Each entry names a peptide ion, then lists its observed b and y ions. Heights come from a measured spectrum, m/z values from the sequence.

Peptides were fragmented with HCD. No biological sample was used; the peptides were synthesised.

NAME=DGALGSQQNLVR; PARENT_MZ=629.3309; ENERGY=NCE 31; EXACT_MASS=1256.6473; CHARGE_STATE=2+
Ion m/z	Relative intensity	Annotation
173.056	224	b2
175.119	169	y1
244.093	999	b3
274.187	91	y2
357.177	106	b4
387.271	56	y3
414.198	41	b5
422.735	22	y7^2+
451.246	25	y8^2+
501.314	90	y4
507.788	188	y9^2+
543.307	38	y10^2+
629.373	760	y5
757.432	131	y6
844.464	220	y7
901.485	933	y8
984.474	34	b10
1014.569	134	y9

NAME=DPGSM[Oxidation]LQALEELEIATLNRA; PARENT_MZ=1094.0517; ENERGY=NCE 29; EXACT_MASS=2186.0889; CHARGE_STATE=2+
Ion m/z	Relative intensity	Annotation
213.087	57	b2
270.108	62	b3
357.140	107	b4
360.199	244	y3
473.283	284	y4
504.176	309	b5
574.331	635	y5
617.260	603	b6
645.368	999	y6
745.319	541	b7
758.452	502	y7
816.356	494	b8
887.495	460	y8
929.440	510	b9
1000.579	333	y9
1036.538	268	y19^2+
1049.528	84	b19^2+
1058.482	173	b10
1129.621	431	y10
1187.525	140	b11
1258.664	678	y11
1300.609	94	b12
1371.748	485	y12
1442.785	428	y13
1570.844	111	y14

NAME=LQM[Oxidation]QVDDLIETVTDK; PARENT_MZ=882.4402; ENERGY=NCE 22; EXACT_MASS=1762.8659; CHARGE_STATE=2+
Ion m/z	Relative intensity	Annotation
147.113	56	y1
242.150	319	b2
262.140	32	y2
363.187	353	y3
389.185	165	b3
462.256	109	y4
517.244	128	b4
563.304	208	y5
616.312	294	b5
692.346	304	y6
731.339	136	b6
761.869	999	y13^2+
805.430	184	y7
825.898	173	y14^2+
918.514	101	y8
959.450	122	b8
1033.541	148	y9
1072.534	158	b9
1148.568	639	y10
1201.577	103	b10
1247.637	298	y11
1302.625	37	b11
1375.695	271	y12
1401.693	48	b12
1522.730	435	y13

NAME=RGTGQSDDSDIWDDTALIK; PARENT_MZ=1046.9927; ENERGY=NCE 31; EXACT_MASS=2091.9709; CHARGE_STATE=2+
Ion m/z	Relative intensity	Annotation
147.113	363	y1
214.130	14	b2
260.197	450	y2
315.178	27	b3
372.199	23	b4
373.281	257	y3
444.318	148	y4
500.258	66	b5
510.205	83	b10^2+
545.366	238	y5
566.747	81	b11^2+
587.290	45	b6
659.787	166	b12^2+
660.393	119	y6
702.317	296	b7
717.300	120	b13^2+
774.813	132	b14^2+
775.420	45	y7
817.344	464	b8
825.337	350	b15^2+
860.856	108	b16^2+
904.375	78	b9
917.398	33	b17^2+
961.499	68	y8
973.940	19	b18^2+
1019.402	711	b10
1074.583	73	y9
1132.487	999	b11
1276.642	60	y11
1318.566	234	b12
1391.669	27	y12
1433.593	255	b13
1548.620	241	b14
1649.667	37	b15
1720.704	150	b16
1833.789	157	b17
1946.873	39	b18

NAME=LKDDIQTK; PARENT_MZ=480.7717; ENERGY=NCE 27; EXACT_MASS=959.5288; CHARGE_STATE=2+
Ion m/z	Relative intensity	Annotation
147.113	103	y1
242.186	152	b2
248.160	42	y2
424.230	586	y7^2+
489.303	94	y4
604.330	89	y5
719.357	999	y6
814.430	26	b7
847.452	123	y7

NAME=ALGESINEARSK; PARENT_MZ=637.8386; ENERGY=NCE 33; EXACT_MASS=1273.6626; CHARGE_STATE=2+
Ion m/z	Relative intensity	Annotation
147.113	30	y1
185.128	497	b2
234.145	65	y2
242.150	311	b3
352.688	20	y6^2+
371.193	116	b4
390.246	87	y3
409.230	44	y7^2+
452.746	191	y8^2+
458.225	74	b5
461.283	275	y4
517.267	117	y9^2+
521.270	7	b10^2+
545.778	822	y10^2+
564.786	6	b11^2+
571.309	17	b6
590.326	182	y5
602.320	334	y11^2+
685.352	7	b7
704.369	811	y6
814.394	13	b8
817.453	331	y7
885.431	3	b9
904.485	800	y8
1033.527	128	y9
1041.532	36	b10
1090.549	999	y10
1128.564	16	b11
1203.633	13	y11

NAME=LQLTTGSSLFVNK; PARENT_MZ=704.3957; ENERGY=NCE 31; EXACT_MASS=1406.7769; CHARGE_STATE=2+
Ion m/z	Relative intensity	Annotation
147.113	117	y1
242.150	999	b2
261.156	223	y2
355.234	134	b3
360.224	152	y3
456.282	27	b4
507.293	185	y4
614.351	17	b6
620.377	52	y5
707.409	70	y6
794.441	88	y7
851.462	263	y8
952.510	281	y9
1053.557	445	y10
1166.642	515	y11

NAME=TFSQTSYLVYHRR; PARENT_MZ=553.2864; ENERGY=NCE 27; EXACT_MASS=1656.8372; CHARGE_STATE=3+
Ion m/z	Relative intensity	Annotation
175.119	13	y1
249.123	77	b2
336.155	6	b3
503.783	5	y7^2+
597.823	112	y9^2+
661.852	110	y10^2+
705.368	999	y11^2+
778.902	64	y12^2+

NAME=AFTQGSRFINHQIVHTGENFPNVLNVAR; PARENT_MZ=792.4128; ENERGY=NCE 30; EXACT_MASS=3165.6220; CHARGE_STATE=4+
Ion m/z	Relative intensity	Annotation
175.119	148	y1
219.113	87	b2
246.156	34	y2
345.224	22	y3
441.761	448	y8^2+
448.225	24	b8^2+
459.267	224	y4
515.296	100	y9^2+
572.352	396	y5
630.318	40	b11^2+
632.327	39	b17^3+
671.420	172	y6
675.341	90	b18^3+
694.347	109	b12^2+
713.356	349	b19^3+
748.374	103	b7
750.889	74	b13^2+
762.379	241	b20^3+
784.402	176	y14^2+
785.463	262	y7
800.423	83	b14^2+
832.744	38	b22^3+
868.953	97	b15^2+
882.516	999	y8
983.513	126	y26^3+
1012.508	90	b18^2+
1032.536	34	y27^3+
1069.530	321	b19^2+
1122.569	98	b10
1143.064	187	b20^2+
1248.612	85	b22^2+